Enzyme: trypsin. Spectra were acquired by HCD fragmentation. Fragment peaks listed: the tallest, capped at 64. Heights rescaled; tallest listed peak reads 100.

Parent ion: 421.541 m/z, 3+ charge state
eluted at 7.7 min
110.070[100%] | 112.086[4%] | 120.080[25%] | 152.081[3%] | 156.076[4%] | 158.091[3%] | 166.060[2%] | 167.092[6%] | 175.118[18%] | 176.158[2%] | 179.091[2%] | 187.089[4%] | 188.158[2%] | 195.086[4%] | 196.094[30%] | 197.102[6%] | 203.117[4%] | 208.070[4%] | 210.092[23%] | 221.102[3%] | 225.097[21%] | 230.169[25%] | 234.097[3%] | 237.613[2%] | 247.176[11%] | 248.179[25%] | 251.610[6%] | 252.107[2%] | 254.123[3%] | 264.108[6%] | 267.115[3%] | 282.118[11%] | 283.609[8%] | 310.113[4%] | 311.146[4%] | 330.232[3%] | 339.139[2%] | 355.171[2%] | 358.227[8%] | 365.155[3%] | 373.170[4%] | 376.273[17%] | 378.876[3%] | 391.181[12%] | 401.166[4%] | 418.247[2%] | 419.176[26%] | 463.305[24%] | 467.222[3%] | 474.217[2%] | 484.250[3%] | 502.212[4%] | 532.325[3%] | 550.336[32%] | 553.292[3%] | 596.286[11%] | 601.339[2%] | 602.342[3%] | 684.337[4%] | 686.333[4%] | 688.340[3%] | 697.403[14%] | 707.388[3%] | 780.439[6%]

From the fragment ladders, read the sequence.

The neutral mass calculated from the precursor m/z 421.541 and charge 3+ is 1261.601 Da.

The y ladder begins at 19.018 (water plus a proton) and is read from the C-terminus:
y1 376.273: +357.255 = K(+229.16)
y2 463.305: +87.032 = S
y3 550.336: +87.031 = S
y4 697.403: +147.067 = F
Final y -> MH+: 565.21 = residues left unassigned

Take a proton (1.007) as the start and read the b series from the N-terminus:
b2 225.097: +224.090 = a gap that fits H + S (order open)
b3 282.118: +57.021 = G
b4 419.176: +137.058 = H

Given the precursor mass, the b ion at 419.176 and the y ion at 697.403 break bonds that are 147.04 apart: M(+15.99)

Together the steps give [gap 224.090]GHM(ox)FSSK(tmt), with each open stretch written as its mass.

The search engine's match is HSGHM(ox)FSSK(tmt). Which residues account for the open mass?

- HS: calculated 224.091, observed 224.090
The peptide's calculated mass is 1261.608 Da.

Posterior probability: 99%
Peaks accounted for:
immonium H: 110.070
immonium F: 120.080
int. GH-28: 167.092
int. GH: 195.086
a2: 197.102
b4^2+: 210.092
b2: 225.097
cleaved tag: 230.169
a3: 254.123
b3-18: 264.108
b3: 282.118
b5^2+: 283.609
y1: 376.273
a4: 391.181
b4-18: 401.166
b4: 419.176
y2: 463.305
b5-64: 502.212
y3-18: 532.325
y3: 550.336
y4: 697.403
y5-64: 780.439